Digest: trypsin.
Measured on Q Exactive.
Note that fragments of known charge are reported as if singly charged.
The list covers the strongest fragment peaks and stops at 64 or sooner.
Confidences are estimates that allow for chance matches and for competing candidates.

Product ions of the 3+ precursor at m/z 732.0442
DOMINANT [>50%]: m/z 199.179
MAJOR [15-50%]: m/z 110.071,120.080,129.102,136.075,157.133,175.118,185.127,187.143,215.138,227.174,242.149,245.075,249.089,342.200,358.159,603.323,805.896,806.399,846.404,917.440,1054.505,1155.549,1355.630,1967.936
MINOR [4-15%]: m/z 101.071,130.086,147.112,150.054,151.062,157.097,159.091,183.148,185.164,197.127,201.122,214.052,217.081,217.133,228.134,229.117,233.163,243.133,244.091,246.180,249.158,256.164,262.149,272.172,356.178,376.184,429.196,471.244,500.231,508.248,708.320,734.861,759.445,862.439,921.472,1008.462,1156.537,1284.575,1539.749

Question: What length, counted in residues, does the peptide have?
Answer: 20 amino acid residues.

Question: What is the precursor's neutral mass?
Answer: Applying (m/z − 1.00728) × 3 yields 2193.111 Da.

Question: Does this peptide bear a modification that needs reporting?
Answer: No, nothing to report.

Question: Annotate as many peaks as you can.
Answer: 175.118 [y(1) +R], 262.149 [y(2) +S], 603.323 [y(5) +PML], 846.404 [y(7) +DQ], 917.440 [y(8) +A], 1054.505 [y(9) +H], 1155.549 [y(10) +T], 1355.630 [y(12) +AE], 734.861 [y(13)^2+ +L], 1539.749 [y(14) +A], 805.896 [y(15)^2+ +A], 862.439 [y(16)^2+ +I], 1967.936 [y(18) +DE], 227.174 [b(2) +II], 342.200 [b(3) +D], 471.244 [b(4) +E], 199.179 [a(2)], 157.133 [internal IA-CO], 185.127 [internal IA], 201.122 [internal LS], 215.138 [internal EI-CO], 217.081 [internal DE-CO], 229.117 [internal ID], 243.133 [internal EI], 244.091 [internal DQ], 245.075 [internal DE], 256.164 [internal IAA], 358.159 [internal IDE], 429.196 [internal DEIA], 101.071 [Imm-Q], 110.071 [Imm-H], 806.399 [y(15)^2+ M+1]

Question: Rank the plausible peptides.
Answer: IIDEIAALAETHADQPMLSR (high)